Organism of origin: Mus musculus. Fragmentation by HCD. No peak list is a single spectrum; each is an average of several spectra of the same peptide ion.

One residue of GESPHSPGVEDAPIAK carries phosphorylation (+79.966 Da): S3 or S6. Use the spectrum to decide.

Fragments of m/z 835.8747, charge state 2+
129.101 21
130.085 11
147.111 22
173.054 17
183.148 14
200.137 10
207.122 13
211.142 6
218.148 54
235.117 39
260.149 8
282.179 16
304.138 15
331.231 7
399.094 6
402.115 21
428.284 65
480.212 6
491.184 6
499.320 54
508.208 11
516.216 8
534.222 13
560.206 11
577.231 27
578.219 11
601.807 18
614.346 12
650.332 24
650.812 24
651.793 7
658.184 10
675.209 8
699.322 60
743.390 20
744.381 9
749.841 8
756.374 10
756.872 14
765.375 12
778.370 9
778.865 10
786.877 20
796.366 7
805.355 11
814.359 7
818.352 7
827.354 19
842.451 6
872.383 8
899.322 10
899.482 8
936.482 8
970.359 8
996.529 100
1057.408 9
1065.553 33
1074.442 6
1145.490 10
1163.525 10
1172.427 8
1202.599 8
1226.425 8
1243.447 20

The fragment evidence, b5 at 508.208, y13++ at 699.322 and y11 at 1163.525, agrees with S6 but not with S3. The peptide is GESPHS[+79.9663]PGVEDAPIAK, with the modification on S6.

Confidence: 99%
Explained peaks: y10 (996.529), y4 (428.284), y13++ (699.322), y2 (218.148), y5 (499.320), internal PH (235.117), y11-H3PO4 (1065.553), b6-H3PO4 (577.231), y13-H3PO4++ (650.332), y1 (147.111), internal PHS[+79.9663] (402.115), y1-H2O (129.101), b12 (1243.447), y7 (743.390), precursor-H3PO4++ (786.877), precursor-NH3++ (827.354), y12-H3PO4++ (601.807), internal API (282.179), internal PI-CO (183.148), internal PH-CO (207.122), y6 (614.346), y1-NH3 (130.085), b5 (508.208), y11 (1163.525), y2-H2O (200.137), b12-H3PO4 (1145.490), y7 isotope (744.381), y12-H3PO4 (1202.599), b11 (1172.427), b6 (675.209), y9 (899.482), y3 (331.231), internal PI (211.142), b11-H3PO4 (1074.442), b10-H3PO4++ (480.212), y8 (842.451)